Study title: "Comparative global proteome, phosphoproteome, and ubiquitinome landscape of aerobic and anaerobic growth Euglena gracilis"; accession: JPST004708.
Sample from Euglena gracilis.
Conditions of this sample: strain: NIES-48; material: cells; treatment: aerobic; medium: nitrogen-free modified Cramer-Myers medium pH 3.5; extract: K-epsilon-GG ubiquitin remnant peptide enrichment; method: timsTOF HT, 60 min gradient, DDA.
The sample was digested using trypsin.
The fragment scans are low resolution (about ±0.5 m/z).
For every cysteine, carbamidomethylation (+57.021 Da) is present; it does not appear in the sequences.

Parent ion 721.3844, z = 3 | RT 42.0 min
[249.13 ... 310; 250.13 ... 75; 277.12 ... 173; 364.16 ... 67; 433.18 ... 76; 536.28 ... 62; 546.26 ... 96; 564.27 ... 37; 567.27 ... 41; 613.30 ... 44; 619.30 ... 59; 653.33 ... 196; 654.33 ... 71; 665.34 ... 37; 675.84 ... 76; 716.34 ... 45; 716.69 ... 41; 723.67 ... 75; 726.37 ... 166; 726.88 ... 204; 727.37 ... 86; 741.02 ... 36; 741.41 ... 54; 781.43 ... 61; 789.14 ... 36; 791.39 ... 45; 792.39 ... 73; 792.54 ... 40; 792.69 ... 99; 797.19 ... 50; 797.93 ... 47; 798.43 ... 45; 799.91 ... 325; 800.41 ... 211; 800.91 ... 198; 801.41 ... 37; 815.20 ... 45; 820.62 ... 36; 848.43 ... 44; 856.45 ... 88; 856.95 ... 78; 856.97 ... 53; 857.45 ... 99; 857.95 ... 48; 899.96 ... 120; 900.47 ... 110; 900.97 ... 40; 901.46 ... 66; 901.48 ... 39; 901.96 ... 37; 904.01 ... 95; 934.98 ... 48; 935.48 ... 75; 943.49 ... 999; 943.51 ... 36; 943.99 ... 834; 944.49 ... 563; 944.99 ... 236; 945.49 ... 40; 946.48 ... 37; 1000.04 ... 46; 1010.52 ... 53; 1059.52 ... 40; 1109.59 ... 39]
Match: YLSSIFTLQVNDKPHLMR (near certain)
Mods: none | Monoisotopic mass: 2161.1354 Da | Precursor mass error: -1.9 ppm | Share of listed intensity explained: 42%
Annotation: y5 at 653.33 | y6 at 781.43 | y8 at 1010.52 | y9 at 1109.59 | y10^2+ at 619.30 | y11^2+ at 675.84 | y12^2+ at 726.88 | y13^2+ at 799.91 | y14^2+ at 856.45 | y15^2+ at 899.96 | y16^2+ at 943.49 | y17^2+ at 1000.04 | b2 at 277.12 | b3 at 364.16 | b5 at 564.27 | b4-H2O at 433.18 | a2 at 249.13 | b5-H2O or y9-H2O^2+ at 546.26 | y5 iso1 at 654.33